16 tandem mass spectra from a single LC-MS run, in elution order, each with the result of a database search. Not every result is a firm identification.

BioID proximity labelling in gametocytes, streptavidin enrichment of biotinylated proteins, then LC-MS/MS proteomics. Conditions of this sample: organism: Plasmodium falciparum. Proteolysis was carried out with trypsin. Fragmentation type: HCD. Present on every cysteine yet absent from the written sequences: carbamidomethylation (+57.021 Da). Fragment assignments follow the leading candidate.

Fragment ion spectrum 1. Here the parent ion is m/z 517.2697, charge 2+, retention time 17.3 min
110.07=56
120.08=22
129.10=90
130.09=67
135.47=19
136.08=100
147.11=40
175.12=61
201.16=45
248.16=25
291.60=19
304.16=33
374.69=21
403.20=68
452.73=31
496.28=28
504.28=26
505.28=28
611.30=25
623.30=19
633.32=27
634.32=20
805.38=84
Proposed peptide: unknown

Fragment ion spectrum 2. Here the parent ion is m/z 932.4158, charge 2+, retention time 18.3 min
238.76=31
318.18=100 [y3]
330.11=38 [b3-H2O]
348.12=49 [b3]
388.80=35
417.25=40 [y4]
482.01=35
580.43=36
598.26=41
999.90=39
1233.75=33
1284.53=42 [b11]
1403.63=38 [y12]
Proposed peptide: MSEIHTNNENNYVGNK
Estimated confidence: good
Calculated monoisotopic mass: 1862.8217 Da
Intensity explained: 55%
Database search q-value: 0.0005

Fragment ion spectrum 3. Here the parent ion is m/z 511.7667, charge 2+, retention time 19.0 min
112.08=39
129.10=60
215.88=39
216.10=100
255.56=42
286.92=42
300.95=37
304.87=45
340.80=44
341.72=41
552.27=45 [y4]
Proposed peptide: KQVDDYVR
Estimated confidence: tentative

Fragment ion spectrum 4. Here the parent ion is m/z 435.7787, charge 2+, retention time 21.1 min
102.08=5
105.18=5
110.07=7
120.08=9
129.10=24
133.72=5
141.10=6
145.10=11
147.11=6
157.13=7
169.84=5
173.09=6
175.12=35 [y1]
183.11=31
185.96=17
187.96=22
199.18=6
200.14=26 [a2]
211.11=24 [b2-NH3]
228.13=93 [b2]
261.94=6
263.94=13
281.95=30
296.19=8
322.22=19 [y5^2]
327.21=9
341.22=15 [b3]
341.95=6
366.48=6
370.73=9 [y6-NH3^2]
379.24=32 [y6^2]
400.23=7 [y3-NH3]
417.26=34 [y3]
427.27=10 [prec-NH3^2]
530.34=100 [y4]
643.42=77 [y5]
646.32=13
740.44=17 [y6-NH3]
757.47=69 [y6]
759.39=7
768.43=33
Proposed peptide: LNILNKR
Estimated confidence: good
Calculated monoisotopic mass: 869.5447 Da
Intensity explained: 65%
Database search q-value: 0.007

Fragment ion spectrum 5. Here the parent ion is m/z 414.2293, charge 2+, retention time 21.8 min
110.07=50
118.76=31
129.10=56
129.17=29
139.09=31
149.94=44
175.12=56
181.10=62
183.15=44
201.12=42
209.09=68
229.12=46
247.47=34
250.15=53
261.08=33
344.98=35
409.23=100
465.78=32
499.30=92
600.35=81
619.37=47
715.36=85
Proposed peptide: unknown

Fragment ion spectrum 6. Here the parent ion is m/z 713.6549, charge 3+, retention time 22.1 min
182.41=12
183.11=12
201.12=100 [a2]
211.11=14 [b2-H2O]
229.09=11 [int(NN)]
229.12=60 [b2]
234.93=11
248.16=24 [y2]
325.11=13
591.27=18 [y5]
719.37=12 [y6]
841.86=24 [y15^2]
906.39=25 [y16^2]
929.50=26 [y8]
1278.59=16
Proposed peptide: EVVEGCSTGMCPLKNNDTK
Estimated confidence: good
Calculated monoisotopic mass: 2137.9442 Da
Intensity explained: 83%
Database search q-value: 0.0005

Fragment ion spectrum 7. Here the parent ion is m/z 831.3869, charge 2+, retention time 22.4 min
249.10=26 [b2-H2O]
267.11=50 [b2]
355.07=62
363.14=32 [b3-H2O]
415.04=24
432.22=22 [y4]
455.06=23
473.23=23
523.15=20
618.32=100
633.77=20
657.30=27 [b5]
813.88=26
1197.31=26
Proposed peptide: HENLYTNNMINGNK
Estimated confidence: tentative

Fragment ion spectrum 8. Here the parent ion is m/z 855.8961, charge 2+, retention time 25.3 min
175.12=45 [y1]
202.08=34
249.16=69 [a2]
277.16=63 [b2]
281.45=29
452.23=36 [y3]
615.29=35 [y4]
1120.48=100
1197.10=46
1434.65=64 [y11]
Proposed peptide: LYSNINNNYYYNR
Estimated confidence: good
Calculated monoisotopic mass: 1709.7798 Da
Intensity explained: 60%
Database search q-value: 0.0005

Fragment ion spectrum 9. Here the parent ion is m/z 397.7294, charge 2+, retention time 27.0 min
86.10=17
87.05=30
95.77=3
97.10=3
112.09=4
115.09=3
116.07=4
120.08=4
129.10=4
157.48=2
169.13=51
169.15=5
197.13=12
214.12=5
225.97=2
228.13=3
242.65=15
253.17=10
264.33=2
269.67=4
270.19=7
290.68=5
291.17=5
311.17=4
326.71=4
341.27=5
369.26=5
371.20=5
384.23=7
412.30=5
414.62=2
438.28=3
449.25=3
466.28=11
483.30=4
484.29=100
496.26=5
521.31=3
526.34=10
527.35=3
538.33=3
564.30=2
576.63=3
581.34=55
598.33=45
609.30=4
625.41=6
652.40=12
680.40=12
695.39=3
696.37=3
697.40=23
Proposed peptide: no confident match

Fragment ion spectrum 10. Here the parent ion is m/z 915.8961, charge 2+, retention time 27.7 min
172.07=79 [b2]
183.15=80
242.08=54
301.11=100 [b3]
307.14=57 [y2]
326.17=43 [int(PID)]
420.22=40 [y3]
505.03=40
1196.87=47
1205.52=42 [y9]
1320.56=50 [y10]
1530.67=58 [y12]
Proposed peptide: NGEPIDTYDNYEICK
Estimated confidence: good
Calculated monoisotopic mass: 1829.7778 Da
Intensity explained: 68%
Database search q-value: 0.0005

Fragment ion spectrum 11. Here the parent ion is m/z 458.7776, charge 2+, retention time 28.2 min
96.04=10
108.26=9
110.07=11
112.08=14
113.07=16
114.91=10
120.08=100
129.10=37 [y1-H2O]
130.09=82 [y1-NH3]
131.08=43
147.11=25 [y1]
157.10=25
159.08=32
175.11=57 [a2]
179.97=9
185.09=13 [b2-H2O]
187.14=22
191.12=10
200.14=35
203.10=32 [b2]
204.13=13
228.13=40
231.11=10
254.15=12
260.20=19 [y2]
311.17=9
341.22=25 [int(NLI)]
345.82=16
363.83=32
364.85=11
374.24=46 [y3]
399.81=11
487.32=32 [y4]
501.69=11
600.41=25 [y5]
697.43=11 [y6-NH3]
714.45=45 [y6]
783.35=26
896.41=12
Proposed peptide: TTNLINLK
Estimated confidence: firm
Calculated monoisotopic mass: 915.5389 Da
Intensity explained: 45%
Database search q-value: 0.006

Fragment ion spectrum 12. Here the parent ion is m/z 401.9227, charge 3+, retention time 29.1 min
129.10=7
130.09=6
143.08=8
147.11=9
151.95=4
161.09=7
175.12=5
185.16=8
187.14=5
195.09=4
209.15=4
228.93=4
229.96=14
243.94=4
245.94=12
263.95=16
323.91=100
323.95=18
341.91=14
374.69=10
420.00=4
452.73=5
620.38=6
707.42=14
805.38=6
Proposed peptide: unknown

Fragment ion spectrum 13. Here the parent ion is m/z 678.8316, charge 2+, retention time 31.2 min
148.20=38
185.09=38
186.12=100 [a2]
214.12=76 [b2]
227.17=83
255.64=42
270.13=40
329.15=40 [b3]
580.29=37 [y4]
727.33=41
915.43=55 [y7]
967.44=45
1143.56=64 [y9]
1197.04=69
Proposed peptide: NVDLSTFYQNR
Estimated confidence: fair

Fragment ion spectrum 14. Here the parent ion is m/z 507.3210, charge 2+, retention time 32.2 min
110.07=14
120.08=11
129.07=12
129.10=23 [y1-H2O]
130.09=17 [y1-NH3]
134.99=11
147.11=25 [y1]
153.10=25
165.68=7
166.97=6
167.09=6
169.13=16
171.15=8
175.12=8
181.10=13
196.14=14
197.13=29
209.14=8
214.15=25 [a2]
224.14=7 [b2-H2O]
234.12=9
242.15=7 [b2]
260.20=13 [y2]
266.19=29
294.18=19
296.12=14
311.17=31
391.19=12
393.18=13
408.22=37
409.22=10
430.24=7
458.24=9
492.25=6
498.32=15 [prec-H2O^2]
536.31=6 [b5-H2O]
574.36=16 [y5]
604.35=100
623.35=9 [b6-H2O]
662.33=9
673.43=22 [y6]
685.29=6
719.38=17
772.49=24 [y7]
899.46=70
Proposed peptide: QIVVNSILK
Estimated confidence: good
Calculated monoisotopic mass: 1012.6281 Da
Intensity explained: 26%
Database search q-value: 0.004

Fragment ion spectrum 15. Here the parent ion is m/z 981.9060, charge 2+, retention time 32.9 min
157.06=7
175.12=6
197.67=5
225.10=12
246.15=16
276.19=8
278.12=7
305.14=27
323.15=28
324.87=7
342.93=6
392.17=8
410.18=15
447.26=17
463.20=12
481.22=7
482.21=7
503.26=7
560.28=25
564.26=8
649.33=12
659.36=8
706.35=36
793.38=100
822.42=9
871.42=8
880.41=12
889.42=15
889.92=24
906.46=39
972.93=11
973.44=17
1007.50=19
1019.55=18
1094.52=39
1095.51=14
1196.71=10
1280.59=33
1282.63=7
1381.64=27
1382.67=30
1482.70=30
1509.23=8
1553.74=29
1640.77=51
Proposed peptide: no confident match
A peptide near this m/z would explain some peaks: NAHSATTWSGQYVGGAEAR/2 at m/z 981.96, with 175.12 -> y1 | 246.15 -> y2 | 323.15 -> b3 | 410.18 -> b4 | 481.22 -> b5 | 503.26 -> y5 | 560.28 -> y6 | 822.42 -> y8 | 1007.50 -> y10 | 1094.52 -> y11 | 1381.64 -> y13 | 1482.70 -> y14 | 1553.74 -> y15 | 1640.77 -> y16

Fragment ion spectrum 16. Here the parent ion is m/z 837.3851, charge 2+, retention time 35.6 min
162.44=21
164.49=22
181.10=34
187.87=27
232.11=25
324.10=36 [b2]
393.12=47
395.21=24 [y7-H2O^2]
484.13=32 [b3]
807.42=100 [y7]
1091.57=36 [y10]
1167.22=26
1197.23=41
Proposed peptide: YCCVNGIPLSDFTK
Estimated confidence: good
Calculated monoisotopic mass: 1672.7589 Da
Intensity explained: 48%
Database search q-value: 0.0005